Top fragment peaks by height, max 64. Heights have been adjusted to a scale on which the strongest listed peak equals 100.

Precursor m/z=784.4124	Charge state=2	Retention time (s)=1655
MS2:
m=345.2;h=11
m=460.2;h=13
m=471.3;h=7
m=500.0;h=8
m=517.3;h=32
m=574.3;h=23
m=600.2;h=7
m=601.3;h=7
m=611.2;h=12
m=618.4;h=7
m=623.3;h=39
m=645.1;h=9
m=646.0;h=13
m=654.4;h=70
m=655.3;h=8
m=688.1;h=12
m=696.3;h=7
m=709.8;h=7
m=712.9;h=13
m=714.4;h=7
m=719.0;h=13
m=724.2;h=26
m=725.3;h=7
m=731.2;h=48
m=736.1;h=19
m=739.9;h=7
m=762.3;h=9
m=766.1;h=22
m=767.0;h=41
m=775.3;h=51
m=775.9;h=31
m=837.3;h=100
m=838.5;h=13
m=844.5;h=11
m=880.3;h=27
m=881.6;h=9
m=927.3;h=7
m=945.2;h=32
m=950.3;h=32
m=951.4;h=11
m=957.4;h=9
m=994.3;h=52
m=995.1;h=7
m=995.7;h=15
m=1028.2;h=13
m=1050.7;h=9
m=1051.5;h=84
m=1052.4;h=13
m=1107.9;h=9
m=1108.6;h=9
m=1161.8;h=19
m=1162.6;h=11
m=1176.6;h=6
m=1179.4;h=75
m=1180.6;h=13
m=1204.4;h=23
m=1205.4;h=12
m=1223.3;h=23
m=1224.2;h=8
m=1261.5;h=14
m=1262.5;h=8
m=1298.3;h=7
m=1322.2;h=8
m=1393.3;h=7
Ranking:
1) MEKQTITIYDVAR	0.99
Modifications: none
Formula: C68H114N18O22S
Calculated monoisotopic mass: 1566.8076 Da
Error: +1.7 ppm
Backbone bonds with an ion: 11 of 12
Protein's organism: Trichococcus patagoniensis
Precursor neutral mass: 1566.810 Da
Fragment assignments:
y3 345.2
y4 460.2
b4-NH3 500.0
b4 or y9-H2O²⁺ 517.3
b5-H2O 600.2
b5-NH3 601.3
b5 618.4
y5 623.3
y11²⁺ 654.4
y12-H2O²⁺ 709.8
y12²⁺ 719.0
b6 731.2
y6 736.1
prec-H2O²⁺ 775.3
y7 837.3
y7 iso1 838.5
b8-H2O 927.3
b8 945.2
y8 950.3
y8 iso1 951.4
y9 1051.5
y9 iso1 1052.4
b9 1108.6
y10 1179.4
y10 iso1 1180.6
b10 1223.3
b10 iso1 1224.2
b12 1393.3

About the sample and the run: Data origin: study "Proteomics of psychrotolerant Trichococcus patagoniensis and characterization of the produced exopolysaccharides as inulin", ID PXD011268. The sample under study is from Trichococcus patagoniensis. Cells lysed by French press; 40 µg protein run briefly on SDS gel, Coomassie stained, reduced and carbamidomethylated, cut into 4 slices, in-gel trypsin digestion; nanoLC–LTQ-Orbitrap XL MS/MS. The sample: strain: DSM 18806T; material: cells; treatment: growth at 0 °C; extract: French press lysate, in-gel tryptic digest; fraction: gel slice c. Protease: trypsin. Dissociation method: CID. Fragment tolerance: 0.5 m/z.